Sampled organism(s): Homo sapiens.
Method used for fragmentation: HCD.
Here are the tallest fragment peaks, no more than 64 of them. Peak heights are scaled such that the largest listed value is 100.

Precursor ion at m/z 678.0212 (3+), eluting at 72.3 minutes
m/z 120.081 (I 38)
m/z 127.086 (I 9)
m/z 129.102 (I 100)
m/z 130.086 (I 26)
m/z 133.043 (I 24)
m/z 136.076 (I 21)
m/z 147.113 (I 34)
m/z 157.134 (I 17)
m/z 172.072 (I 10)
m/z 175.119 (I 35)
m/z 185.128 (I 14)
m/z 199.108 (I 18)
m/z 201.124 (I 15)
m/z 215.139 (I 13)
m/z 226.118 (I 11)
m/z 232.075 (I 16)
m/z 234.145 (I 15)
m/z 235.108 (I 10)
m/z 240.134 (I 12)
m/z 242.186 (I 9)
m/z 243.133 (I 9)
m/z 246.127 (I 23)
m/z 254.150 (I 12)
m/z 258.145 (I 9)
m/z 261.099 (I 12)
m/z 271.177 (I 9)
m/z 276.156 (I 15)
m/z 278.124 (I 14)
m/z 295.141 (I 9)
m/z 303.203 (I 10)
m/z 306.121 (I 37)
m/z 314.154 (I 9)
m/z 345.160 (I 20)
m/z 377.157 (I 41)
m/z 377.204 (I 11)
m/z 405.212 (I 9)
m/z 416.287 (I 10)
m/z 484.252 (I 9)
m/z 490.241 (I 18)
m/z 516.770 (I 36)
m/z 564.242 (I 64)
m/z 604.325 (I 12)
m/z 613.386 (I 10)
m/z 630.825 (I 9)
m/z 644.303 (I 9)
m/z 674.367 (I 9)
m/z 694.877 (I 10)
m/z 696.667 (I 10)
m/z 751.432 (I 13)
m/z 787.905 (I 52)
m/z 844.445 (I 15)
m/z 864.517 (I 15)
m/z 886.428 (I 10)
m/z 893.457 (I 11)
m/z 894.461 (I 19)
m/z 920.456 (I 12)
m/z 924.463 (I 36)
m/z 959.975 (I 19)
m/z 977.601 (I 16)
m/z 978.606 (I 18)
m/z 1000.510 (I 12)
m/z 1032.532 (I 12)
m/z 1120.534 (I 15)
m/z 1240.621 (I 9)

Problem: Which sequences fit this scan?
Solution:
1. IAC(+57.02)IGEKLDEREAGITEK (99%)

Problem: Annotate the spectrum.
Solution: 129.10: y1-18 | 130.09: y1-17 | 133.04: immonium C(cam) | 147.11: y1 | 157.13: a2 | 185.13: b2 | 258.15: y2-18 | 276.16: y2 | 345.16: b3 | 377.20: y3 | 516.77: y9(2+) | 630.83: y11(2+) | 644.30: b6 | 694.88: y12(2+) | 787.91: y14(2+) | 844.45: y15(2+) | 924.46: y16(2+) | 959.98: y17(2+) | 1000.51: b9 | 1032.53: y9

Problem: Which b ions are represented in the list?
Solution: b2, b3, b6 and b9.

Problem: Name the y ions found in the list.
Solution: y1, y2, y3, y9, y11, y12, y14, y15, y16 and y17.

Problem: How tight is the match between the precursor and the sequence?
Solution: +5.5 ppm, based on a calculated m/z of 678.0175.